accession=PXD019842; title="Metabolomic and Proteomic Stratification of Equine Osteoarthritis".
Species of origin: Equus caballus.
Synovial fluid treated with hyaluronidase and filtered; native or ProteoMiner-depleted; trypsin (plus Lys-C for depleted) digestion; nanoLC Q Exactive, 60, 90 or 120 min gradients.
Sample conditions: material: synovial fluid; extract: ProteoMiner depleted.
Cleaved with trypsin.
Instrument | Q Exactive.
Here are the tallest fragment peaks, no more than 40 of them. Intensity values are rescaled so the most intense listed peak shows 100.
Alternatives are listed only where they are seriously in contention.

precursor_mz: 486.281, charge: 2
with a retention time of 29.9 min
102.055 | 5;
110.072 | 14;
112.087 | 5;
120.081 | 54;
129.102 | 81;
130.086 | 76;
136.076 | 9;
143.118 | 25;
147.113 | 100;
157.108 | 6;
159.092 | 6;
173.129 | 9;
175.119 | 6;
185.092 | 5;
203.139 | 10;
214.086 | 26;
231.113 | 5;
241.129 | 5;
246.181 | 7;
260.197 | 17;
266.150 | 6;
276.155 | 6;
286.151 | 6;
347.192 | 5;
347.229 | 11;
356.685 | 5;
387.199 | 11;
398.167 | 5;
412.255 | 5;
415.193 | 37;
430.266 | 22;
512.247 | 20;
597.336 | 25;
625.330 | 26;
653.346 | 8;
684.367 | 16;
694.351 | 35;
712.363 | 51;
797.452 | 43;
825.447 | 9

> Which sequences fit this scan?
REEPLSLK (0.99)

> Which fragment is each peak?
{"147.113": "y1", "129.102": "y1-H2O", "130.086": "y1-NH3", "712.363": "b6", "797.452": "a7", "415.193": "b3", "694.351": "b6-H2O", "625.330": "b5", "597.336": "a5", "512.247": "b4", "260.197": "y2", "684.367": "a6", "347.229": "y3", "387.199": "a3", "825.447": "b7", "286.151": "b2", "102.055": "E immonium", "112.087": "R-NH3 immonium", "356.685": "b6++", "398.167": "b3-NH3"}

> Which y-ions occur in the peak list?
y1, y2 and y3.

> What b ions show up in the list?
b2, b3, b4, b5, b6 and b7.